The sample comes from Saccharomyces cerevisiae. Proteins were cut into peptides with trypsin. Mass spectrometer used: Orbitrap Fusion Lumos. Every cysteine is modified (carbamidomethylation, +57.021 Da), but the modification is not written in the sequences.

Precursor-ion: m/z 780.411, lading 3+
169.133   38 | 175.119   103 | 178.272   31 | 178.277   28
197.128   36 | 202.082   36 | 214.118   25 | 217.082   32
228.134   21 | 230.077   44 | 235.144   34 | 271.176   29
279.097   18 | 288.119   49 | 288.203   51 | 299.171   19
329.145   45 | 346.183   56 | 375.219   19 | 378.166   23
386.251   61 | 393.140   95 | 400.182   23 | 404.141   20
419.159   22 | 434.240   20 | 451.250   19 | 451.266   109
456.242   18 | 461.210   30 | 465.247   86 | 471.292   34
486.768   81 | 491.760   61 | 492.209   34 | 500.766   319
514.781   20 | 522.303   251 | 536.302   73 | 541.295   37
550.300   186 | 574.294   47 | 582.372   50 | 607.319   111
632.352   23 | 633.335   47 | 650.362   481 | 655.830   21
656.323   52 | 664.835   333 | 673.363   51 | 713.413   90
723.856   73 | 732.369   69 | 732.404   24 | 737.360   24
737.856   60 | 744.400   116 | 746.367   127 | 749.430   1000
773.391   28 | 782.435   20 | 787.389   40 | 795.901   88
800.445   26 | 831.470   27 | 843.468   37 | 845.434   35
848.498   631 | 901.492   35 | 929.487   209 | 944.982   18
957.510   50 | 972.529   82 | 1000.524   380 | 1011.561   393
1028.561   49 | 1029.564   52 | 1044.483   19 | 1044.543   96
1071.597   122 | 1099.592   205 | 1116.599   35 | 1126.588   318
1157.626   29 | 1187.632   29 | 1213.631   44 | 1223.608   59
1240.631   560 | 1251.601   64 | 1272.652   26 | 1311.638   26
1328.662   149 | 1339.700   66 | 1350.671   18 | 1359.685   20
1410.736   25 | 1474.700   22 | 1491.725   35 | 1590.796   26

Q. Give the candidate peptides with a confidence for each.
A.
1. TKRPVMSEAVNDYVVQAYIR | near certain

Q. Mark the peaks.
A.
| m/z | ion |
|---|---|
| 169.133 | int(PV-28) |
| 175.119 | y1 |
| 197.128 | int(PV) |
| 202.082 | int(ND-28) |
| 214.118 | int(VN) |
| 217.082 | int(SE) |
| 228.134 | int(VQ) |
| 230.077 | int(ND) |
| 271.176 | y2-17 |
| 279.097 | int(DY) |
| 288.119 | int(SEA) |
| 288.203 | y2 |
| 299.171 | int(VQA) |
| 329.145 | int(VND) |
| 375.219 | y6^2 |
| 378.166 | int(DYV) |
| 386.251 | b3 |
| 393.140 | int(NDY) |
| 400.182 | int(AVND) |
| 419.159 | int(MSEA) |
| 434.240 | y3-17 |
| 451.266 | y3 |
| 456.242 | b8-18^2 |
| 465.247 | b8^2 |
| 491.760 | b9-18^2 |
| 492.209 | int(VNDY) |
| 500.766 | b9^2 |
| 522.303 | y4 |
| 541.295 | b10-18^2 |
| 550.300 | b10^2 |
| 582.372 | b5 |
| 607.319 | b11^2 |
| 633.335 | y5-17 |
| 650.362 | y5 |
| 655.830 | b12-18^2 |
| 656.323 | b12-17^2 |
| 664.835 | b12^2 |
| 713.413 | b6 |
| 732.404 | y6-17 |
| 737.360 | b13-18^2 |
| 737.856 | b13-17^2 |
| 746.367 | b13^2 |
| 749.430 | y6 |
| 782.435 | b7-18 |
| 787.389 | b14-17^2 |
| 795.901 | b14^2 |
| 800.445 | b7 |
| 831.470 | y7-17 |
| 845.434 | b15^2 |
| 848.498 | y7 |
| 901.492 | a8 |
| 929.487 | b8 |
| 944.982 | b17^2 |
| 972.529 | a9 |
| 1000.524 | b9 |
| 1011.561 | y8 |
| 1071.597 | a10 |
| 1099.592 | b10 |
| 1126.588 | y9 |
| 1213.631 | b11 |
| 1223.608 | y10-17 |
| 1240.631 | y10 |
| 1311.638 | b12-17 |
| 1328.662 | b12 |
| 1339.700 | y11 |
| 1410.736 | y12 |
| 1474.700 | b13-17 |
| 1491.725 | b13 |
| 1590.796 | b14 |

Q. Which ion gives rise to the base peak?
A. It is y6 at m/z 749.430: the last 6 residues (VQAYIR), charge 1+.